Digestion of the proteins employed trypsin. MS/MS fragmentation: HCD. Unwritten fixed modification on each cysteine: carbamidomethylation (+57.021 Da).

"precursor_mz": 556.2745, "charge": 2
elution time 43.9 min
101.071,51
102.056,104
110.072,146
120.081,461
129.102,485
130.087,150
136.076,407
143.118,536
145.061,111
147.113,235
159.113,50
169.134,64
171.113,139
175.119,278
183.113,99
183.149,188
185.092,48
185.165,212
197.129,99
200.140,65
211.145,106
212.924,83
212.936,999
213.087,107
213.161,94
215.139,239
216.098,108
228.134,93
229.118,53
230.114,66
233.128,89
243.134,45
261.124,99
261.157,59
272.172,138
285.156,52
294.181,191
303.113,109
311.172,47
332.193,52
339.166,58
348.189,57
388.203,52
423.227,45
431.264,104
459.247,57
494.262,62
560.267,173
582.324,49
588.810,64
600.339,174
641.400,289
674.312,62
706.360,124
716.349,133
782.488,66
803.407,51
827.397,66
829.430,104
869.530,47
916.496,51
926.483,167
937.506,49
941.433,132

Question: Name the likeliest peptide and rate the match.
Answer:
#1 GINGFEAEFK, 0.99

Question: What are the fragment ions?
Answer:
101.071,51 unknown
102.056,104 imm. E
110.072,146 unknown
120.081,461 imm. F
129.102,485 y1-H2O
130.087,150 y1-NH3
136.076,407 unknown
143.118,536 a2
145.061,111 unknown
147.113,235 y1
159.113,50 unknown
169.134,64 unknown
171.113,139 b2
175.119,278 unknown
183.113,99 unknown
183.149,188 unknown
185.092,48 unknown
185.165,212 unknown
197.129,99 unknown
200.140,65 unknown
211.145,106 unknown
212.924,83 unknown
212.936,999 unknown
213.087,107 unknown
213.161,94 unknown
215.139,239 unknown
216.098,108 unknown
228.134,93 unknown
229.118,53 unknown
230.114,66 unknown
233.128,89 unknown
243.134,45 unknown
261.124,99 unknown
261.157,59 unknown
272.172,138 unknown
285.156,52 b3
294.181,191 y2
303.113,109 unknown
311.172,47 unknown
332.193,52 unknown
339.166,58 unknown
348.189,57 unknown
388.203,52 unknown
423.227,45 y3
431.264,104 unknown
459.247,57 unknown
494.262,62 y4
560.267,173 unknown
582.324,49 unknown
588.810,64 unknown
600.339,174 unknown
641.400,289 unknown
674.312,62 unknown
706.360,124 unknown
716.349,133 unknown
782.488,66 unknown
803.407,51 unknown
827.397,66 y7
829.430,104 unknown
869.530,47 unknown
916.496,51 unknown
926.483,167 unknown
937.506,49 unknown
941.433,132 y8

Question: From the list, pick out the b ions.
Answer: b2 and b3.